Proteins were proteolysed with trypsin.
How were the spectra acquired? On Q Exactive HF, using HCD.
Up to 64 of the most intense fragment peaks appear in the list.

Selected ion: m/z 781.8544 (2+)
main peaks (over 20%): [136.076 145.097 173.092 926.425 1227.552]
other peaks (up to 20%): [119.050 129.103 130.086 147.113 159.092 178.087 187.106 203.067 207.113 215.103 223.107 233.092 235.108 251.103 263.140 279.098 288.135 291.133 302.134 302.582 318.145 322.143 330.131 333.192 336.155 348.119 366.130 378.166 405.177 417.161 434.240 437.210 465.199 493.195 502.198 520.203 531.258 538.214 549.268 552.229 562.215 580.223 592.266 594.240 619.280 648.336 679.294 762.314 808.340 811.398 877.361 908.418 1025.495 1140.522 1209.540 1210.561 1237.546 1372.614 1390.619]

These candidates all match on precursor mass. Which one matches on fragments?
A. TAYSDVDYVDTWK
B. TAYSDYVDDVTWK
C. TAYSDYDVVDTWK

A

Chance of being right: 0.99
Annotation:
- immonium Y, 136.08
- a2, 145.10
- b2, 173.09
- y10, 1227.55
- y7, 926.43
- y4, 549.27
- y6, 811.40
- y9, 1140.52
- y3, 434.24
- int(YSD), 366.13
- y8, 1025.50
- y5, 648.34
- y11, 1390.62
- y2, 333.19
- int(YS-CO), 223.11
- int(YS), 251.10
- int(YSD-H2O), 348.12
- b3, 336.16
- y1, 147.11
- int(VDY), 378.17
- immonium W, 159.09
- int(DY), 279.10
- int(AY-CO), 207.11
- int(DVDY), 493.20
- int(DV-CO), 187.11
- y1-H2O, 129.10
- int(SDVD), 417.16
- y1-NH3, 130.09
- b5, 538.21
- y10-H2O, 1209.54
- b5-H2O, 520.20
- int(YSDV), 465.20
- int(TW), 288.14
- int(DV), 215.10
- int(AY), 235.11
- y4-H2O, 531.26
- int(DVD), 330.13
- int(YV), 263.14
- int(SD), 203.07
- y11-H2O, 1372.61
- b3-H2O, 318.15
- int(YS-H2O), 233.09
- int(SDV), 302.13
- b4-H2O, 405.18
- y7-H2O, 908.42
- int(AYS), 322.14